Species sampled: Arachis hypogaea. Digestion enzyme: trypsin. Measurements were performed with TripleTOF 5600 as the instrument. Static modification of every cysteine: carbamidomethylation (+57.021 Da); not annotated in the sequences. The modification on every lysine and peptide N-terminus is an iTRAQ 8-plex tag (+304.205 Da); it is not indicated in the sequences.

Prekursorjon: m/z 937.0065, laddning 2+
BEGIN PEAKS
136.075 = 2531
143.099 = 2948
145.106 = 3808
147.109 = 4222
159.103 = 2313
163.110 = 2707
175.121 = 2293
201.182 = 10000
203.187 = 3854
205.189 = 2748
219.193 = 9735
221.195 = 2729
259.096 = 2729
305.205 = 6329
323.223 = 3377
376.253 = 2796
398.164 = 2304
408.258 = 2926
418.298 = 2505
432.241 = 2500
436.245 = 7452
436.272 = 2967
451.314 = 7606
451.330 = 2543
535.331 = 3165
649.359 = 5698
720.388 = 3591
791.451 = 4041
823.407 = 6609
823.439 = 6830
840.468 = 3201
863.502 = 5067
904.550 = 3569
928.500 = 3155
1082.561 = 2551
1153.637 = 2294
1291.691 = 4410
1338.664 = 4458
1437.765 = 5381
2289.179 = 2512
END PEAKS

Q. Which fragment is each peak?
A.
451.314,y1 +K
1082.561,y6
1338.664,y9 +NAA
1437.765,y10 +V
436.245,b1 +M
535.331,b2 +V
649.359,b3 +N
720.388,b4 +A
791.451,b5 +A
823.407,y4-NH3
408.258,a1
928.500,precursor-NH3²⁺

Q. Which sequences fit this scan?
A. MVNAALEEEMK
Reliability: near certain

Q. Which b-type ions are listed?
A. b1, b2, b3, b4 and b5.

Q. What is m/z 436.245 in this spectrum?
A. m/z 436.245 is due to b1, that is, the first residue (M), charge 1+.

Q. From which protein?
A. Uncharacterized protein (Ahy_B05g076708, A0A444Z3W0), residues 148 to 158; it is shared, with other genes numbering 4.

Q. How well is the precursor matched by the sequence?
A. Against the calculated m/z of 937.0046, the error is +2.0 ppm.